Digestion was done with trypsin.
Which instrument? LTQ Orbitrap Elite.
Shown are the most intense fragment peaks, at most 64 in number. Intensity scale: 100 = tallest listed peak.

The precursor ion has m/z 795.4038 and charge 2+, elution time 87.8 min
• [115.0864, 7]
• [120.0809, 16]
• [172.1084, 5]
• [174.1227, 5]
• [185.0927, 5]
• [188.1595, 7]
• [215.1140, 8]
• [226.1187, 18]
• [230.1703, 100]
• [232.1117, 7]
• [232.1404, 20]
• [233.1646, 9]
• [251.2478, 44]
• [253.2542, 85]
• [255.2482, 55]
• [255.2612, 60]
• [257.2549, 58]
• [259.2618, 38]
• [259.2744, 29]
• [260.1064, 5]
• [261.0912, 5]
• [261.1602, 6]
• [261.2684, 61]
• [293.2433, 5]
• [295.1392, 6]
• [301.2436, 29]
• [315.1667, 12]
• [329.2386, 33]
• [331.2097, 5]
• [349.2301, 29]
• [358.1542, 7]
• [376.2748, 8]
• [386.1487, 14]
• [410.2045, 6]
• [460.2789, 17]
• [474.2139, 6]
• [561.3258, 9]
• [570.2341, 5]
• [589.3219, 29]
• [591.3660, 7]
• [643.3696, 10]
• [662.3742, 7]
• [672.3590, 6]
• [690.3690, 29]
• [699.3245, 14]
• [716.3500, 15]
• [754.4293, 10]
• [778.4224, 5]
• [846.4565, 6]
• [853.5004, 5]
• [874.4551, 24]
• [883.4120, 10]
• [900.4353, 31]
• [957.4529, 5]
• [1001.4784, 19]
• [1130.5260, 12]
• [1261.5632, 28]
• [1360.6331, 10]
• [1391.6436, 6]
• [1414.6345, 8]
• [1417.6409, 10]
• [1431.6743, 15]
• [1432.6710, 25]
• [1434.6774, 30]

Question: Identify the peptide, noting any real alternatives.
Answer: [TMT6plex]-VMETPSPQC[Carbamidomethyl]VGR 99%

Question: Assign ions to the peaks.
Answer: 215.11 (y2-NH3), 230.17 (cleaved tag), 232.14 (y2), 301.24 (a1), 329.24 (b1), 331.21 (y3), 386.15 (internal PQC[Carbamidomethyl]), 410.20 (internal PSPQ), 460.28 (b2), 474.21 (y4-NH3), 561.33 (a3), 570.23 (internal PSPQC[Carbamidomethyl]), 589.32 (b3), 662.37 (a4), 672.36 (b4-H2O), 690.37 (b4), 699.32 (y6-NH3), 716.35 (y6), 846.46 (a6), 874.46 (b6), 883.41 (y8-NH3), 900.44 (y8), 1001.48 (y9), 1130.53 (y10), 1261.56 (y11)

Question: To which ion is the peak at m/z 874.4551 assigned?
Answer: The signal at m/z 874.4551 is annotated b6: the first 6 residues (VMETPS), charge 1+.